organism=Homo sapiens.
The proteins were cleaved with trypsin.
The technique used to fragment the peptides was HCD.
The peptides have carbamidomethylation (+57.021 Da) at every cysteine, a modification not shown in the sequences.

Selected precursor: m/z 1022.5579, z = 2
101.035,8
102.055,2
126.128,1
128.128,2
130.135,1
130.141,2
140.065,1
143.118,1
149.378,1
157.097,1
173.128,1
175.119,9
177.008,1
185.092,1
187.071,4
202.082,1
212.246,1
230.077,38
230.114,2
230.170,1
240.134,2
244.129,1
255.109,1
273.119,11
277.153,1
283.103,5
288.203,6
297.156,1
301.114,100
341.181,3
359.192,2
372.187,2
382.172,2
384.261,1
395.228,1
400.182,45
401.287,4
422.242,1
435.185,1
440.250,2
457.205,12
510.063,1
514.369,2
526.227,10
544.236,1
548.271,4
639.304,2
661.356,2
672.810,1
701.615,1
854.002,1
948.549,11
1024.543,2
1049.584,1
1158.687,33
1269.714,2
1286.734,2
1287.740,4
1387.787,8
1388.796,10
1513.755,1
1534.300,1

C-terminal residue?
Arginine (R)

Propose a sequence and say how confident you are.
[Carbamyl]-GEAVGSITQPLPSSYLIIR - 0.99

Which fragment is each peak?
y1 175.119
y2 288.203
y3 401.287
y4 514.369
y8 948.549
y10 1158.687
y12 1387.787
b1 101.035
b2 230.077
b3 301.114
b4 400.182
b5 457.205
b6 544.236
y3-NH3 384.261
y11-NH3 1269.714
b3-H2O 283.103
b4-H2O 382.172
b6-H2O 526.227
b7-H2O 639.304
a2 202.082
a3 273.119
a4 372.187
int. VG 157.097
int. PS 185.092
int. TQ 230.114
int. VGS 244.129
int. YL 277.153
int. GSIT 359.192
int. PLPS 395.228
int. PSSY 435.185
int. ITQP 440.250
int. PSSYL 548.271
int. PSSYLI 661.356
immonium E 102.055
y12 13C 1388.796

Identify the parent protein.
Oxysterol-binding protein-related protein 8 (OSBPL8, Q9BZF1), residues 228 to 246.

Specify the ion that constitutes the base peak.
Peak at m/z 301.114, assigned b3: the first 3 residues (GEA), charge 1+.

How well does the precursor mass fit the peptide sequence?
Theory gives m/z 1022.5573; the error is then +0.6 ppm.